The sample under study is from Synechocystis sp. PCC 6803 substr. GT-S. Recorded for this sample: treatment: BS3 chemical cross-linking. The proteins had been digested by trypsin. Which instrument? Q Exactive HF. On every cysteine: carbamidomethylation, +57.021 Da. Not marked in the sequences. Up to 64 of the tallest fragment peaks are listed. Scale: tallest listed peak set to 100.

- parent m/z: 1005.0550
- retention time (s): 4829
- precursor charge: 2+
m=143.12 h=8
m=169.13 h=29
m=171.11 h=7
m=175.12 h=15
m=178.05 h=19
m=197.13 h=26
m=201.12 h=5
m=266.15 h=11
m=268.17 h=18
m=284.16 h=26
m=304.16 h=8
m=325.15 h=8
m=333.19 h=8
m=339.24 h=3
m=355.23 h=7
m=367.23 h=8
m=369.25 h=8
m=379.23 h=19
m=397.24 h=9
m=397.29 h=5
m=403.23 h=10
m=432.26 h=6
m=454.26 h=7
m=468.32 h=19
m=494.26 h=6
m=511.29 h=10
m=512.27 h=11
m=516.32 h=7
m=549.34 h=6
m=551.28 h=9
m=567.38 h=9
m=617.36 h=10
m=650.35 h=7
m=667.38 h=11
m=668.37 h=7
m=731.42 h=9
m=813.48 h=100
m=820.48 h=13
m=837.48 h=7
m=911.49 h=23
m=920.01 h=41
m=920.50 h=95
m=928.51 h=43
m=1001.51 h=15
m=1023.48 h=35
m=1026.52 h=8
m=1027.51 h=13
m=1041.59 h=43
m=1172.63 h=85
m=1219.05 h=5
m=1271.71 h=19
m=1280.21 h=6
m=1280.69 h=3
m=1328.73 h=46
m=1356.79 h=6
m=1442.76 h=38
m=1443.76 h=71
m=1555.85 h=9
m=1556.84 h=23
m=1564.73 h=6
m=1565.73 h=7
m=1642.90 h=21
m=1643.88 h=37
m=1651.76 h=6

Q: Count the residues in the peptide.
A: The peptide is 19 residues long.

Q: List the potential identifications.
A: GIPVSLNGVMLDPVTLVER (prob. 99%)

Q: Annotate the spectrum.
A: 143.12 -> a2 | 169.13 -> internal PV-CO | 171.11 -> b2 | 175.12 -> y1 | 197.13 -> internal PV | 201.12 -> internal SL | 266.15 -> internal PVS-H2O | 268.17 -> b3 | 284.16 -> internal PVS | 304.16 -> y2 | 339.24 -> a4 | 367.23 -> b4 | 397.24 -> internal IPVS | 403.23 -> y3 | 454.26 -> b5 | 516.32 -> y4 | 549.34 -> b6-H2O | 617.36 -> y5 | 813.48 -> y7 | 837.48 -> b9 | 911.49 -> y8-NH3 | 920.01 -> y17(2+) | 928.51 -> y8 | 1041.59 -> y9 | 1172.63 -> y10 | 1271.71 -> y11 | 1328.73 -> y12 | 1442.76 -> y13 | 1555.85 -> y14 | 1642.90 -> y15

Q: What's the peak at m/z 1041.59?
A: You are looking at y9 at m/z 1041.59, which corresponds to the last 9 residues (LDPVTLVER), charge 1+.

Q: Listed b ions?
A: b2, b3, b4, b5 and b9.